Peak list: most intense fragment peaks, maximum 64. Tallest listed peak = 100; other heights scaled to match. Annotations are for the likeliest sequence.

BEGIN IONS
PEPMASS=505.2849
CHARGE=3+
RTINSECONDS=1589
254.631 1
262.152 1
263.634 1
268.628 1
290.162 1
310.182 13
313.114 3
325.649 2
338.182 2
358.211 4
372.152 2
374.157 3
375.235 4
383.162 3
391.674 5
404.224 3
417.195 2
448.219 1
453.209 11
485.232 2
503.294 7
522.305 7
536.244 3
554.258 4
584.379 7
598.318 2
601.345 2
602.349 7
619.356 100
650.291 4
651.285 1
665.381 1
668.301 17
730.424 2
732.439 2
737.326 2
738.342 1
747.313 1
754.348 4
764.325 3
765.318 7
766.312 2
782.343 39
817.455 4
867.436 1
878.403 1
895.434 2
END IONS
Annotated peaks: b4 at 372.15, y3 at 404.22, b5 at 485.23, y4 at 503.29, b6 at 598.32, y6 at 730.42, y7 at 817.46
Best hit: NADAILVSQVVTQR (90%)
Molecular formula: C64H112N20O22
Calculated monoisotopic mass: 1512.8260 Da
Error: +4.5 ppm
Matched intensity: 7%
Bonds covered: 7 of 13
From protein: D-lysine 5,6-aminomutase, beta subunit (kamE, Q1D464)
Species: Myxococcus xanthus
Precursor neutral mass: 1512.833 Da
Apparently also in the isolation window: HSLDTNNIPFLSR (3+), giving y2 at 262.15, b3 at 338.18, y3 at 375.24, b4 at 453.21, y4 at 522.31, b5 at 554.26, y5 at 619.36, b6 at 668.30, y6 at 732.44, b7 at 782.34

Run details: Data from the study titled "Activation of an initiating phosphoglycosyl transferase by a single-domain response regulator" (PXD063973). Sample species: Myxococcus xanthus DK 1622. Recorded for this sample: strain: DK1622 background; material: cells. Protease for the digest: trypsin. Acquisition details: instrument Orbitrap Exploris 480, fragmentation HCD.